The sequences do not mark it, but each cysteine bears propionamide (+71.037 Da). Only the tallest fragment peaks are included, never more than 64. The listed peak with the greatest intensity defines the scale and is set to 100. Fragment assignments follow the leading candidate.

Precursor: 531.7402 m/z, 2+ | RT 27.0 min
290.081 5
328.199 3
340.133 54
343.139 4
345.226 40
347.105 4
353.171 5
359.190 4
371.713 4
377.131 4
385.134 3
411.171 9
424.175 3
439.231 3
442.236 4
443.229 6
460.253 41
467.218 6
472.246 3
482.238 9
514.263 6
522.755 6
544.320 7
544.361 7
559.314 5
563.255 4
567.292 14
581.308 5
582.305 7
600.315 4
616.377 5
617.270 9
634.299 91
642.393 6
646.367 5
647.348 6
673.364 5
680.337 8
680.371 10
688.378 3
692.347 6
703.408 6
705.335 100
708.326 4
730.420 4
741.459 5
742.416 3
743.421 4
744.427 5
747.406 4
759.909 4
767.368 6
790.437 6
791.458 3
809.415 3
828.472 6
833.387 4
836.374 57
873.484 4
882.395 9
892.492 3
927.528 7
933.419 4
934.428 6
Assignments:
- y3 +GLR, 345.226
- y4 +D, 460.253
- y5 +C, 634.299
- y6 +A, 705.335
- y6++, 353.171
- y7 +M, 836.374
- y8 +P, 933.419
- y8++, 467.218
- y3-NH3, 328.199
- y4-H2O, 442.236
- y4-NH3, 443.229
- y5-NH3, 617.270
- b3-H2O, 340.133
- b4-H2O, 411.171
- internal-CD, 290.081
- internal-CDG, 347.105
- internal-MAC, 377.131
Best hit: EPMACDGLR (almost certain)
Modifications: only the fixed ones
Molecular formula: C42H71N13O15S2
Monoisotopic mass: 1061.4634 Da
Matched intensity: 64%
Observed mass: 1061.466 Da
Order taken from the database: G7-R9

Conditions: Sample from Homo sapiens. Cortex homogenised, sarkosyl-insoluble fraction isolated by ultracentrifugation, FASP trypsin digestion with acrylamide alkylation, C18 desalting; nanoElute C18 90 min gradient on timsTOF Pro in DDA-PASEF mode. Recorded for this sample: material: cerebral cortex; clinical group: Alzheimer disease; extract: sarkosyl-insoluble fraction. Proteins were digested with trypsin. The measurements were made on timsTOF Pro.